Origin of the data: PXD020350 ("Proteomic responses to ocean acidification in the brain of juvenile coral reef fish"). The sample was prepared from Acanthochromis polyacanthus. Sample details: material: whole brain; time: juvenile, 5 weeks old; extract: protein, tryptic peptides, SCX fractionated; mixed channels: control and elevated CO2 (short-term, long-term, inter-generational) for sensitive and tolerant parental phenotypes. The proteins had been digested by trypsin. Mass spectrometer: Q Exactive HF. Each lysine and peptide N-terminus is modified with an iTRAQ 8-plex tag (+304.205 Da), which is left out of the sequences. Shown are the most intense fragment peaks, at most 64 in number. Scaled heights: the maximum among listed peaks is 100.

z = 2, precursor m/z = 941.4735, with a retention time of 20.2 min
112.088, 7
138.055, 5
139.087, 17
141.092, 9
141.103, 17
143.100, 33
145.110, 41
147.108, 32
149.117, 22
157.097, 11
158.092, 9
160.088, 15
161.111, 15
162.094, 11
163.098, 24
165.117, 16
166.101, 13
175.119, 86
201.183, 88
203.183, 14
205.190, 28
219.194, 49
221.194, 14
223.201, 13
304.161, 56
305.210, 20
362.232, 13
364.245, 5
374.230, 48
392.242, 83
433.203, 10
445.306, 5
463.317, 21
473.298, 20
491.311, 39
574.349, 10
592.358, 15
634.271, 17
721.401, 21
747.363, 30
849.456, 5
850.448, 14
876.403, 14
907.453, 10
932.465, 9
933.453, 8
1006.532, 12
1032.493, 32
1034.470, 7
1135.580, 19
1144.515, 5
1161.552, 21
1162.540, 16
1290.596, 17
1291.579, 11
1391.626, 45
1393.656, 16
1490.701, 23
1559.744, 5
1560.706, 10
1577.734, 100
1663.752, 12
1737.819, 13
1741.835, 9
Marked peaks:
m/z 175.119: y1
m/z 304.161: y2
m/z 433.203: y3
m/z 634.271: y5
m/z 747.363: y6
m/z 876.403: y7
m/z 1032.493: y9
m/z 1391.626: y12
m/z 1490.701: y13
m/z 392.242: b1
m/z 491.311: b2
m/z 592.358: b3
m/z 721.401: b4
m/z 850.448: b5
m/z 907.453: b6
m/z 1006.532: b7
m/z 1135.580: b8
m/z 158.092: y1-NH3
m/z 1144.515: y10-NH3
m/z 473.298: b2-H2O
m/z 574.349: b3-H2O
m/z 364.245: a1
m/z 463.317: a2
m/z 932.465: precursor-H2O²⁺
m/z 157.097: internal-GV
m/z 112.088: R-NH3 immonium
m/z 305.210: tag ion
Leading candidate: SVTEQ[Deamidated]GVELSNEER
Confidence: 99%
PTMs: deamidation on Q5; Chemical formula: C70[13C]7H128N21[15N]O32; Precursor mass error: +2.9 ppm; Protein match: Tyrosine 3-monooxygenase/tryptophan 5-monooxygenase activation protein beta (A0A3Q1EX48); Residues: 28-41; Residues whose order the peaks leave open: S10-N11